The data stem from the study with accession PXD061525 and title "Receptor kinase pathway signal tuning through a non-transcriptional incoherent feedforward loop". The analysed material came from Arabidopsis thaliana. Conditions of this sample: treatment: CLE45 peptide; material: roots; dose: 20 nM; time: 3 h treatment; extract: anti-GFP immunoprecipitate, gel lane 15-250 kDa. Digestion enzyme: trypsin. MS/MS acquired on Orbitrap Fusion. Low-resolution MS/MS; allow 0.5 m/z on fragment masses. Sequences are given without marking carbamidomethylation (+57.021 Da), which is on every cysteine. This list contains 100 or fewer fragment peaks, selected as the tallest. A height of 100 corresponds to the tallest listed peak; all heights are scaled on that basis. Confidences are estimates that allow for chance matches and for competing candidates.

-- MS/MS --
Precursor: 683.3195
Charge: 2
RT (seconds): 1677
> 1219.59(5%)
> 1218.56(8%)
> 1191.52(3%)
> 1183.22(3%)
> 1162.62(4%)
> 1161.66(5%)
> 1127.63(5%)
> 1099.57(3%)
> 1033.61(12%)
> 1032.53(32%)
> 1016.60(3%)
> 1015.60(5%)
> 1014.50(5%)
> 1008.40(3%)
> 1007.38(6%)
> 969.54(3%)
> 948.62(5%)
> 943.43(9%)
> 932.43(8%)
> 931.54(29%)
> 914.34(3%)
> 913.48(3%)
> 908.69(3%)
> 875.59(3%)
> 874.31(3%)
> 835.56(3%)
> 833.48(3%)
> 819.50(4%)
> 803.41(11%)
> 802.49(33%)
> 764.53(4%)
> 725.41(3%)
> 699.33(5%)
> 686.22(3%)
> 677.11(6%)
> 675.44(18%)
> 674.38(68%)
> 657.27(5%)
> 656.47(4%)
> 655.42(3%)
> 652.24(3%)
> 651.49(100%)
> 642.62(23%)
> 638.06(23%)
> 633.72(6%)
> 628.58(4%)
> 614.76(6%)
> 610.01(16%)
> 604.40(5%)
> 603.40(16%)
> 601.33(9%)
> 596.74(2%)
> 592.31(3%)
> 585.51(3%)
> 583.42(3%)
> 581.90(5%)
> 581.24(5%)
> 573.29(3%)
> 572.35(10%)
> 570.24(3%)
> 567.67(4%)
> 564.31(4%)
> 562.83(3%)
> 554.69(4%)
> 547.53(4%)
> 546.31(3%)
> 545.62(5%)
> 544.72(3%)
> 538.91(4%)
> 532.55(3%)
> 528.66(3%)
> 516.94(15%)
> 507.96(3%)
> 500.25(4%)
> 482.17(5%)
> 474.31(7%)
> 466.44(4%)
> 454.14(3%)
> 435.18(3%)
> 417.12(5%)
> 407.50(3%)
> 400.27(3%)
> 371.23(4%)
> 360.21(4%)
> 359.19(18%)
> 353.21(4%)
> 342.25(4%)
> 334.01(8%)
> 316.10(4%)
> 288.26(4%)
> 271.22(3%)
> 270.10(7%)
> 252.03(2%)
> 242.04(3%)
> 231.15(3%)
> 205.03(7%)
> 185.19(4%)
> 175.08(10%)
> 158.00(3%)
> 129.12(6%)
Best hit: M(+15.99)GETEKAEDALR
Probability correct: 0.99
Also possible: none close
Mods: oxidation on M1
Chemical formula: C54H92N16O23S
Calculated monoisotopic mass: 1364.6242 Da
Mass error: +0.2 ppm
Explained intensity: 40%
Order not fixed by the main ion series: K6-A7
Explained peaks: 175.08 (y1+); 205.03 (b2+); 288.26 (y2+); 316.10 (b3-H2O+); 334.01 (b3+); 342.25 (y3-NH3+); 359.19 (y3+); 360.21 (y3+ 13C); 417.12 (b4-H2O+); 435.18 (b4+); 474.31 (y4+); 516.94 (y9++); 564.31 (b5+); 572.35 (y10-H2O++); 603.40 (y5+); 604.40 (y5+ 13C); 610.01 (y11++); 657.27 (y6-NH3+); 802.49 (y7+); 803.41 (y7+ 13C); 874.31 (b8-H2O+); 913.48 (y8-H2O+); 931.54 (y8+); 932.43 (y8+ 13C); 1007.38 (b9+); 1008.40 (b9+ 13C); 1014.50 (y9-H2O+); 1032.53 (y9+); 1033.61 (y9+ 13C); 1161.66 (y10+); 1162.62 (y10+ 13C); 1191.52 (b11+); 1218.56 (y11+); 1219.59 (y11+ 13C)